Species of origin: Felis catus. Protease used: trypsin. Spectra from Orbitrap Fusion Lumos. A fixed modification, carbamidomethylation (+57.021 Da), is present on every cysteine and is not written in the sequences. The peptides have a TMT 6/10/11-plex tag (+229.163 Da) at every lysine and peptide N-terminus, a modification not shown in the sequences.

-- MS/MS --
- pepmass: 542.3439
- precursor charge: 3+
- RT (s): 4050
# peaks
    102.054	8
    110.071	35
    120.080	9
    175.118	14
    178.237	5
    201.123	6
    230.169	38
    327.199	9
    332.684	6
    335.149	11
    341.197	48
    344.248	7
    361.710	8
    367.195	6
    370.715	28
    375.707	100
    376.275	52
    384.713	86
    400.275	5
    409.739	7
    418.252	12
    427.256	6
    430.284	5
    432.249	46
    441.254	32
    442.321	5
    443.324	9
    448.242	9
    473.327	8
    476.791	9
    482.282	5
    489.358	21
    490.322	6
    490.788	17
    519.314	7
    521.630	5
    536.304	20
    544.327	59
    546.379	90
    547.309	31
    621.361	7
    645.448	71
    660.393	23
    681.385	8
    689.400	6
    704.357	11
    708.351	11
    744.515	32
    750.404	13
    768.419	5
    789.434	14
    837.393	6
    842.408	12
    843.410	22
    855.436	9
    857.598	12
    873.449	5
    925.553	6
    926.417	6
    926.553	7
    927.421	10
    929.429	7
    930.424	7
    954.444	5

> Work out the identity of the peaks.
376.275 -> y1 | 489.358 -> y2 | 546.379 -> y3 | 645.448 -> y4 | 744.515 -> y5 | 857.598 -> y6 | 430.284 -> b2 | 544.327 -> b3 | 681.385 -> b4 | 341.197 -> b4++ | 768.419 -> b5 | 384.713 -> b5++ | 441.254 -> b6++ | 490.788 -> b7++ | 332.684 -> b4-NH3++ | 750.404 -> b5-H2O | 375.707 -> b5-H2O++ | 432.249 -> b6-H2O++ | 201.123 -> internal SL | 110.071 -> imm(H) | 230.169 -> tag ion

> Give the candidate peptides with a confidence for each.
SINHSLVVGLK (0.99)

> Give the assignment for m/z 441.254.
The signal at m/z 441.254 is annotated b6++: the first 6 residues (SINHSL), charge 2+.